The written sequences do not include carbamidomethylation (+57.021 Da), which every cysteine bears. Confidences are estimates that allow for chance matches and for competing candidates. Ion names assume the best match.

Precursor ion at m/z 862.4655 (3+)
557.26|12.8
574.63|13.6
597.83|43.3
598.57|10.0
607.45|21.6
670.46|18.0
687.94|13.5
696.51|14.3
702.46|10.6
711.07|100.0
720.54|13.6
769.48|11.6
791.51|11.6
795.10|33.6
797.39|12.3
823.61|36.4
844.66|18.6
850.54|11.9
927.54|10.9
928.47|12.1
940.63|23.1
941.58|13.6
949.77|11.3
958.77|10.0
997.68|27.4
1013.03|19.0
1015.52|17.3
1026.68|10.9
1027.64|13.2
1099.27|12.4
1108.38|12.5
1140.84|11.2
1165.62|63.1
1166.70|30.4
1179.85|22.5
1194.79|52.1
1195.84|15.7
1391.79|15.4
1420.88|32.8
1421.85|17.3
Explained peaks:
- y4, 557.26
- y5, 670.46
- y6, 769.48
- y10, 1194.79
- y10^2, 597.83
- y12, 1420.88
- y12^2, 711.07
- y14^2, 795.10
- y15^2, 823.61
- b8, 940.63
- b9, 997.68
- b11, 1165.62
- b13, 1391.79
- b13^2, 696.51
- b18^2, 958.77
- b19^2, 1015.52
- b20^2, 1108.38
- b18-H2O^2, 949.77
- b20-H2O^2, 1099.27
- b8 13C, 941.58
- b11 13C, 1166.70
- y10 13C, 1195.84
- y12 13C, 1421.85
Matches:
1. FLHSLDNLGPAPEPNLTVLWSVR[Label:13C(6)15N(4)], good
Error: +2.7 ppm | Taxon: Staphylococcus aureus | Neutral mass: 2584.375 Da | Residues whose order the peaks leave open: F1-L8, P10-A11, P12-E13, P14-T17, S21-R23

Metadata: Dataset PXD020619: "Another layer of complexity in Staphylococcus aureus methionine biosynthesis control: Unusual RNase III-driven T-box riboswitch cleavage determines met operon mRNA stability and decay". The sample was sourced from Staphylococcus aureus subsp. aureus str. Newman. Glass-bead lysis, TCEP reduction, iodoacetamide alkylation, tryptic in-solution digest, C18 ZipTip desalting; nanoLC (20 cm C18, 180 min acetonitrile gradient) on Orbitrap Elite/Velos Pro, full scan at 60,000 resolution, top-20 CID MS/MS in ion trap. The digest was prepared with trypsin. Spectra were acquired by CID fragmentation. Fragments were measured at unit resolution, so match them within 0.5 m/z.